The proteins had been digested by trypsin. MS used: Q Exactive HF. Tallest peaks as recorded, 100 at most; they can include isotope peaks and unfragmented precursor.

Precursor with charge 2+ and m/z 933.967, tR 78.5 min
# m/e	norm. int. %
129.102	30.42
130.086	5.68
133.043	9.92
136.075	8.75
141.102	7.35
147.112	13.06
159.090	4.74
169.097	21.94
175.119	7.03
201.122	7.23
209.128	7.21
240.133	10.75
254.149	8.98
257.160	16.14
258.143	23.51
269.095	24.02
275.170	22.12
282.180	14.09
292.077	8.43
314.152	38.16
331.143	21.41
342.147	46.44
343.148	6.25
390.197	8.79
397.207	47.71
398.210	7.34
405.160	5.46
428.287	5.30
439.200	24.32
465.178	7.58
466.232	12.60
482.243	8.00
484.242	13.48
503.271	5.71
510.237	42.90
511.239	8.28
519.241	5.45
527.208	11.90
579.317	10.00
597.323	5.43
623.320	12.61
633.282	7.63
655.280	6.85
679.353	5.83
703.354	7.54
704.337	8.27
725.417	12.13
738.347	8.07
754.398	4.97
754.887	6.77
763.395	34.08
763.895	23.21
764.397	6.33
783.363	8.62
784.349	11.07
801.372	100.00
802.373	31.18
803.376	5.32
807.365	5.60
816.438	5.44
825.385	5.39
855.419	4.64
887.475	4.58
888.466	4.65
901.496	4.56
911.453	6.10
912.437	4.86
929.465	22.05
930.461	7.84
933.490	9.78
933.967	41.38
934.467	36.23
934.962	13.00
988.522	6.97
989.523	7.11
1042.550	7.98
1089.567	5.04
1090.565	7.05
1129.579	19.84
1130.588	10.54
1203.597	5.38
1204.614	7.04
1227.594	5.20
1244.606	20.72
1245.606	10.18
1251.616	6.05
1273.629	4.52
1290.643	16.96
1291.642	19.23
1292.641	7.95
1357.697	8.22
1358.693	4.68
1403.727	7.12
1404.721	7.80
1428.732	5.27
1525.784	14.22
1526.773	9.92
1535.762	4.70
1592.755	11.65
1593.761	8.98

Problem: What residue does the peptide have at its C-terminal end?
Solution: Residue: lysine (K).

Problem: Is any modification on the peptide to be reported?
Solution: Yes, report N-ethylmaleimide on C1.

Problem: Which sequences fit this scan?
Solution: {"C(+125.05)IPALDSLKPANEDQK": "high, 99%"}

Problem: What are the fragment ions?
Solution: 129.102 [y1-18] | 130.086 [y1-17] | 141.102 [int PA-28] | 147.112 [y1] | 169.097 [int PA] | 201.122 [int SL] | 257.160 [y2-18] | 258.143 [y2-17] | 275.170 [y2] | 282.180 [int IPA] | 314.152 [a2] | 342.147 [b2] | 343.148 [b2 iso1] | 390.197 [y3] | 397.207 [int PALD] | 398.210 [int PALD iso1] | 439.200 [b3] | 482.243 [a4] | 484.242 [int PALDS] | 510.237 [b4] | 511.239 [b4 iso1] | 519.241 [y4] | 527.208 [int PANED] | 597.323 [int PALDSL] | 623.320 [b5] | 633.282 [y5] | 679.353 [y12^2+] | 738.347 [b6] | 754.887 [y14-17^2+] | 763.395 [y14^2+] | 763.895 [y14^2+ iso1] | 764.397 [y14^2+ iso2] | 783.363 [y7-18] | 784.349 [y7-17] | 801.372 [y7] | 802.373 [y7 iso1] | 803.376 [y7 iso2] | 807.365 [b7-18] | 825.385 [b7] | 911.453 [y8-18] | 912.437 [y8-17] | 929.465 [y8] | 930.461 [y8 iso1] | 933.967 [precursor^2+] | 934.467 [precursor^2+ iso1] | 934.962 [precursor^2+ iso2] | 1042.550 [y9] | 1129.579 [y10] | 1130.588 [y10 iso1] | 1244.606 [y11] | 1245.606 [y11 iso1] | 1357.697 [y12] | 1358.693 [y12 iso1] | 1428.732 [y13] | 1525.784 [y14] | 1592.755 [b14] | 1593.761 [b14 iso1]

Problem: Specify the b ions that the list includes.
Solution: b2, b3, b4, b5, b6, b7 and b14.

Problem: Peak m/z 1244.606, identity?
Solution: Ion: y11. m/z: 1244.606. Corresponds to the last 11 residues (DSLKPANEDQK), charge 1+.